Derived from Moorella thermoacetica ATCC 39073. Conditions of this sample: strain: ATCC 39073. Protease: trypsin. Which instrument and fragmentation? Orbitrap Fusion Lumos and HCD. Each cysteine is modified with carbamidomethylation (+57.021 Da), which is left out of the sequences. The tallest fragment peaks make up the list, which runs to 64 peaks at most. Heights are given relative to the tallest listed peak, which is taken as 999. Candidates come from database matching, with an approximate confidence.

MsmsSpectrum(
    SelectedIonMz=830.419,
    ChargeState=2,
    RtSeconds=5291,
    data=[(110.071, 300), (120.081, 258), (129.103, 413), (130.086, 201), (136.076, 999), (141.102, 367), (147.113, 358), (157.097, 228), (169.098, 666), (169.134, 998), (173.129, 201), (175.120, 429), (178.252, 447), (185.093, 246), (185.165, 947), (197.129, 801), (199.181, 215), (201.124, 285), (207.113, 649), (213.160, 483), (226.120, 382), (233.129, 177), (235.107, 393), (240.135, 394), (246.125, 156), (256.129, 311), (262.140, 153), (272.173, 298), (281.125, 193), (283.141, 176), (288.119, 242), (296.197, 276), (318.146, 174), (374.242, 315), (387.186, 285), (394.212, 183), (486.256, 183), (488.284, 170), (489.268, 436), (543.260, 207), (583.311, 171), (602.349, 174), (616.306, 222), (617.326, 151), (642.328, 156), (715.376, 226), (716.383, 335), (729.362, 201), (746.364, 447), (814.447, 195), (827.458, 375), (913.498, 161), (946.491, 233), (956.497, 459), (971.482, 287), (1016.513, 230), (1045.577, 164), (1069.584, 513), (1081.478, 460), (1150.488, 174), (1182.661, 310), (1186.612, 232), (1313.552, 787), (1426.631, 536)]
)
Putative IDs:
1. ENSFLLESALFHPR (moderate, 65%)
Measured neutral mass: 1658.823 Da
Identified fragments:
  175.120 y_1 +R
  272.173 y_2 +P
  827.458 y_7
  956.497 y_8 +E
  1069.584 y_9 +L
  1182.661 y_10 +L
  110.071 imm. H
  120.081 imm. F